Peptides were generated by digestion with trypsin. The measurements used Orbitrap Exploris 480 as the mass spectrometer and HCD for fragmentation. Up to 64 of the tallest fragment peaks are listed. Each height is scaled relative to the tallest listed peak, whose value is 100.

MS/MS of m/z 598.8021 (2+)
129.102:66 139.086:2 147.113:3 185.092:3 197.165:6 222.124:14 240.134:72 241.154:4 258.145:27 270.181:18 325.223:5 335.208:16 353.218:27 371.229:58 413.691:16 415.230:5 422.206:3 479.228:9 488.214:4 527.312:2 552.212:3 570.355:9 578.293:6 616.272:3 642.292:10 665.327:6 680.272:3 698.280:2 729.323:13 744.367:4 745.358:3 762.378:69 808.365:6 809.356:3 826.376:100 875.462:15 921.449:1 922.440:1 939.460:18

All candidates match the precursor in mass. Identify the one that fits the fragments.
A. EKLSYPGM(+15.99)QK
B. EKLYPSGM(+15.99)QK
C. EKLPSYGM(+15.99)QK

C, namely EKLPSYGM(+15.99)QK. b and y ions with a match: 9 for A, 9 for B and 11 for C.

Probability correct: 99%
Peak annotations:
* 147.113 = y1
* 422.206 = y3
* 479.228 = y4
* 642.292 = y5
* 729.323 = y6
* 826.376 = y7
* 413.691 = y7++
* 939.460 = y8
* 258.145 = b2
* 371.229 = b3
* 922.440 = b8
* 129.102 = y1-H2O
* 415.230 = y4-CH4SO
* 578.293 = y5-CH4SO
* 665.327 = y6-CH4SO
* 762.378 = y7-CH4SO
* 808.365 = y7-H2O
* 809.356 = y7-NH3
* 875.462 = y8-CH4SO
* 921.449 = y8-H2O
* 240.134 = b2-H2O
* 353.218 = b3-H2O
* 185.092 = internal-PS
* 552.212 = internal-PSYGM(+15.99)
* 680.272 = internal-PSYGM(+15.99)Q